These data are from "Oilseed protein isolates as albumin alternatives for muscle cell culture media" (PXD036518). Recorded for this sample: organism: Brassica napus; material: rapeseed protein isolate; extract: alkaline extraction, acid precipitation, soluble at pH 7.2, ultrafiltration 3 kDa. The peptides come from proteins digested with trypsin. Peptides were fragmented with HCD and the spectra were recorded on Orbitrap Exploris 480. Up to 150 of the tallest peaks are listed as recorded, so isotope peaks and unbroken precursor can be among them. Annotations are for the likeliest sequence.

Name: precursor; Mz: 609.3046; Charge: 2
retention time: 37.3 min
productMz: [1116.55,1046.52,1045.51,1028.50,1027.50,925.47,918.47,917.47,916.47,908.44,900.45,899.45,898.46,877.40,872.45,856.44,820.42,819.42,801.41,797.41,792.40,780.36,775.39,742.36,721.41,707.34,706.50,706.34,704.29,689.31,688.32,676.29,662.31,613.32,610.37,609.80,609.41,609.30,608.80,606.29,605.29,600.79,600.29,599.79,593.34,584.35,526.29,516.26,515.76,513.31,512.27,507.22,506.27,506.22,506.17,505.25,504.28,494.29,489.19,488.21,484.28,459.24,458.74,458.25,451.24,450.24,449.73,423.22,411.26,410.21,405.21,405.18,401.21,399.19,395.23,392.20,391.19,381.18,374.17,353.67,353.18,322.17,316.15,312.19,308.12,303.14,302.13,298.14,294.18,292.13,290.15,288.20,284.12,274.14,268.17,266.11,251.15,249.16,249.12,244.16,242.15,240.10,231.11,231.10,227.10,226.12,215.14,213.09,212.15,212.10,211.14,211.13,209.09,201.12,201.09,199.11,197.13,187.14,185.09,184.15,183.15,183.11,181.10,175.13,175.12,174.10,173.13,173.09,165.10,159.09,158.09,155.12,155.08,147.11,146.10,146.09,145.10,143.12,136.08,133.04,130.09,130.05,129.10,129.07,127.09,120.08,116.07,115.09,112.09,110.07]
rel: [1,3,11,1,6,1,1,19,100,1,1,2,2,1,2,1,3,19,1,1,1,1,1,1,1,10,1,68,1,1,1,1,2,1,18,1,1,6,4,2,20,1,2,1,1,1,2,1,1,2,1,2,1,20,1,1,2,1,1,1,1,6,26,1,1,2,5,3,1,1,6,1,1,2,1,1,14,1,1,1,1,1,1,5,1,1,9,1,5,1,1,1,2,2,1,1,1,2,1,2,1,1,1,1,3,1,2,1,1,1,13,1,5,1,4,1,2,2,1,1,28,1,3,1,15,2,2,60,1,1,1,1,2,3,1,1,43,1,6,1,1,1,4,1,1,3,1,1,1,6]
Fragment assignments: 175.12 is y1 +R, 290.15 is y2 +D, 391.19 is y3 +T, 506.22 is y4 +D, 605.29 is y5 +V, 706.34 is y6 +T, 353.67 is y6++, 819.42 is y7 +I, 410.21 is y7++, 916.47 is y8 +P, 458.74 is y8++, 1045.51 is y9 +E, 1116.55 is y10 +A, 173.09 is b2 +TA, 302.13 is b3 +E, 399.19 is b4 +P, 512.27 is b5 +I, 613.32 is b6 +T, 158.09 is y1-NH3, 374.17 is y3-NH3, 488.21 is y4-H2O, 489.19 is y4-NH3, 688.32 is y6-H2O, 689.31 is y6-NH3, 801.41 is y7-H2O, 401.21 is y7-H2O++, 898.46 is y8-H2O, 899.45 is y8-NH3, 449.73 is y8-H2O++, 1027.50 is y9-H2O, 155.08 is b2-H2O, 284.12 is b3-H2O, 381.18 is b4-H2O, 145.10 is a2, 274.14 is a3, 484.28 is a5, 173.13 is TV-CO internal, 183.11 is TV-H2O internal, 183.15 is PI-CO internal, 187.14 is IT-CO internal, 197.13 is IT-H2O internal, 199.11 is EP-CO internal, 201.09 is AE internal, 201.12 is TV internal, 209.09 is EP-H2O internal, 211.14 is PI internal, 215.14 is IT internal, 227.10 is EP internal, 294.18 is PIT-H2O internal, 298.14 is AEP internal, 312.19 is PIT internal, 316.15 is TVD internal, 411.26 is PITV internal, 526.29 is PITVD internal, 112.09 is imm R-NH3, 146.10 is a2 isotope, 174.10 is b2 isotope, 184.15 is PI-CO internal isotope, 212.15 is PI internal isotope, 303.14 is b3 isotope, 392.20 is y3 isotope, 450.24 is y8-H2O++ isotope, 459.24 is y8++ isotope, 507.22 is y4 isotope, 606.29 is y5 isotope, 707.34 is y6 isotope, 820.42 is y7 isotope, 900.45 is y8-NH3 isotope, 917.47 is y8 isotope, 918.47 is y8 2nd isotope, 1028.50 is y9-H2O isotope, 1046.52 is y9 isotope
Top candidate: TAEPITVDTDR (near certain)
Modified residues: none; Formula: C50H84N14O21; Mass error: +0.9 ppm; Matched intensity: 83%; Observed mass: 1216.595 Da; Residues whose order the peaks leave open: none